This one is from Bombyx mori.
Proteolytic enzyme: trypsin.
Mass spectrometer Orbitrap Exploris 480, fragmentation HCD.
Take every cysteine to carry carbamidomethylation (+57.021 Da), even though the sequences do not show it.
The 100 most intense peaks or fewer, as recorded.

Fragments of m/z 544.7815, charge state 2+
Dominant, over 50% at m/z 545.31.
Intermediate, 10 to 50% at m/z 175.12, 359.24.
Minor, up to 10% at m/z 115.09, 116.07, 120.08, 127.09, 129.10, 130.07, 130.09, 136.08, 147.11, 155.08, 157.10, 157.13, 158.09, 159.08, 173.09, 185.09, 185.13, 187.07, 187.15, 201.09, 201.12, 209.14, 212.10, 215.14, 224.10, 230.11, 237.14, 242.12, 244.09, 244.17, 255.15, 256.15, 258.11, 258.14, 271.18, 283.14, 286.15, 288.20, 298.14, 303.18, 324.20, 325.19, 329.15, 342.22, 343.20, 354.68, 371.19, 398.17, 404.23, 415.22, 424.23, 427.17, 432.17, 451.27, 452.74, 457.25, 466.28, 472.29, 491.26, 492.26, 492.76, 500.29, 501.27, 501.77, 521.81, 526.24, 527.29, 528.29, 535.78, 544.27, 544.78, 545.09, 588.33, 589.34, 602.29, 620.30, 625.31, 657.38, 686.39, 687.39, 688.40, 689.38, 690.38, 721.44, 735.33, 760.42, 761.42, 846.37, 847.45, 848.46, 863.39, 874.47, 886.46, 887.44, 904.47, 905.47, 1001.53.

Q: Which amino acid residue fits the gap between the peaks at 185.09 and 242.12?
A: The residue mass of glycine (G) is 57.02, which matches the gap of 57.03.

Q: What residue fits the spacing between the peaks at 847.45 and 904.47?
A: The residue matching the gap of 57.02 is glycine (G), residue mass 57.02.

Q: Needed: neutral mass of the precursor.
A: Result 1087.548 Da; calc: (m/z − 1.00728) × 2.

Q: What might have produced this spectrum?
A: SPGSATHYLR
Chance of being right: 99%

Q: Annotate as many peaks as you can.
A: y1 at 175.12 | y8 at 904.47 | a2 at 157.10 | y9++ at 501.27 | y8 iso1 at 905.47 | y5 at 689.38 | y2-NH3 at 271.18 | y6 at 760.42 | b2 at 185.09 | y9++ iso1 at 501.77 | y7 at 847.45 | y4 at 588.33 | imm. Y at 136.08 | precursor++ at 544.78 | y1-NH3 at 158.09 | b3 at 242.12 | y2 at 288.20 | y3 at 451.27 | b3-H2O at 224.10 | y5 iso1 at 690.38 | y8++ at 452.74 | y6 iso1 at 761.42 | y8-NH3 at 887.44 | y9-NH3++ at 492.76 | y4 iso1 at 589.34 | y7++ at 424.23 | y8-H2O at 886.46 | y7-H2O++ at 415.22 | precursor-H2O++ at 535.78 | y9 at 1001.53 | b4 at 329.15

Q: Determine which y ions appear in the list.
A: y1, y2, y3, y4, y5, y6, y7, y8 and y9.

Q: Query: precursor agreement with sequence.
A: Using the theoretical m/z of 544.7778, one obtains an error of +6.8 ppm.

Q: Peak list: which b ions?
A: b2, b3 and b4.

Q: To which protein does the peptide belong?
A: C2 domain-containing protein (A0A8R2AJP2), residues 82 to 91.